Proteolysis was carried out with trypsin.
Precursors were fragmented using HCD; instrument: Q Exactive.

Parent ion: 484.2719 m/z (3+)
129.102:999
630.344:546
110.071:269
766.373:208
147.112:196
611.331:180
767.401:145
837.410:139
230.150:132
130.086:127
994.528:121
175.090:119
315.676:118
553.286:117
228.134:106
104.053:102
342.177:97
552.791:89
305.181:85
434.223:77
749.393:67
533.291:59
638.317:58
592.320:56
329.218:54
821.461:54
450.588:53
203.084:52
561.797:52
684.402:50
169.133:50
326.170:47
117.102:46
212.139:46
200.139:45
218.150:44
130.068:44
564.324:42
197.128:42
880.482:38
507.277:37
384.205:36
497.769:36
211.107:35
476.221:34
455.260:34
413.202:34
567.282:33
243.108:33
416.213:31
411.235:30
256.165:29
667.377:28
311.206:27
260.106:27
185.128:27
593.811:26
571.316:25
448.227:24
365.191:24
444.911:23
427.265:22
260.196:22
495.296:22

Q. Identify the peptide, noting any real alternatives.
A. TKVQNIHPVESAK (99%)

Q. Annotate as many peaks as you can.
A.
y1: 147.112
y2: 218.150
y3: 305.181
y4: 434.223
y5: 533.291
y6: 630.344
y6^2+: 315.676
y7: 767.401
y7^2+: 384.205
y8: 880.482
y9: 994.528
y9^2+: 497.769
y10^2+: 561.797
y11^2+: 611.331
y12^3+: 450.588
b2: 230.150
b3: 329.218
b5: 571.316
b6: 684.402
b7: 821.461
b7^2+: 411.235
y1-18: 129.102
y1-17: 130.086
y2-18: 200.139
y4-18: 416.213
y7-18: 749.393
y10-18^2+: 552.791
y10-17^2+: 553.286
b2-18: 212.139
b3-18: 311.206
b6-17: 667.377
int(PV-28): 169.133
int(PV): 197.128
int(VQ): 228.134
int(QN): 243.108
int(PVE): 326.170
int(VQN): 342.177
int(NIH): 365.191
int(PVES): 413.202
int(VQNI): 455.260
Imm-H: 110.071